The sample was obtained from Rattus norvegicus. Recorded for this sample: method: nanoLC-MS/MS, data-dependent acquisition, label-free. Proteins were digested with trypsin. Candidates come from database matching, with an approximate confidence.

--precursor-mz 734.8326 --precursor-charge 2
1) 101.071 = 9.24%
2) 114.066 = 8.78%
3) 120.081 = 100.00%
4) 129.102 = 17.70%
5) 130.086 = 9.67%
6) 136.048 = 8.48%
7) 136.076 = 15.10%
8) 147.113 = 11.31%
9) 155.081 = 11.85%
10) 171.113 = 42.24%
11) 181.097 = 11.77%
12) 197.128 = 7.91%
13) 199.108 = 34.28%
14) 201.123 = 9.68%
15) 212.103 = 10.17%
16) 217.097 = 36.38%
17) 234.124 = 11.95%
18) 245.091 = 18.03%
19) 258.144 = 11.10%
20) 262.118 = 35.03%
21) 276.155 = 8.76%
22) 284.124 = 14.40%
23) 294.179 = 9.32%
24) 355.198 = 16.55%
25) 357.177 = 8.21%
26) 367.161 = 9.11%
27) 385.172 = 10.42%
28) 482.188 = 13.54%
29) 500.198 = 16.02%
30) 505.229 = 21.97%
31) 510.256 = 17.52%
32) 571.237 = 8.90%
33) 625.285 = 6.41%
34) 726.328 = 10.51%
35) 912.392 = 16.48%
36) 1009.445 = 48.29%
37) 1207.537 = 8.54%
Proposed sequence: FNPTPGETDAYEK (confidence 0.99)
Elemental formula: C65H93N15O24; Calculated monoisotopic mass: 1467.6518 Da; Mass error: -0.8 ppm; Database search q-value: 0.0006
Explained peaks:
1) 101.071 = 9.24% = ?
2) 114.066 = 8.78% = ?
3) 120.081 = 100.00% = F immonium
4) 129.102 = 17.70% = y1-18
5) 130.086 = 9.67% = y1-17
6) 136.048 = 8.48% = ?
7) 136.076 = 15.10% = Y immonium
8) 147.113 = 11.31% = y1
9) 155.081 = 11.85% = internal PG
10) 171.113 = 42.24% = internal PT-28
11) 181.097 = 11.77% = internal PT-18
12) 197.128 = 7.91% = ?
13) 199.108 = 34.28% = internal PT
14) 201.123 = 9.68% = ?
15) 212.103 = 10.17% = internal NP
16) 217.097 = 36.38% = ?
17) 234.124 = 11.95% = a2
18) 245.091 = 18.03% = b2-17
19) 258.144 = 11.10% = y2-18
20) 262.118 = 35.03% = b2
21) 276.155 = 8.76% = y2
22) 284.124 = 14.40% = internal PGE
23) 294.179 = 9.32% = ?
24) 355.198 = 16.55% = ?
25) 357.177 = 8.21% = ?
26) 367.161 = 9.11% = ?
27) 385.172 = 10.42% = internal TPGE
28) 482.188 = 13.54% = ?
29) 500.198 = 16.02% = internal PGETD
30) 505.229 = 21.97% = y9^2+
31) 510.256 = 17.52% = y4
32) 571.237 = 8.90% = internal PGETDA
33) 625.285 = 6.41% = y5
34) 726.328 = 10.51% = y6
35) 912.392 = 16.48% = y8
36) 1009.445 = 48.29% = y9
37) 1207.537 = 8.54% = y11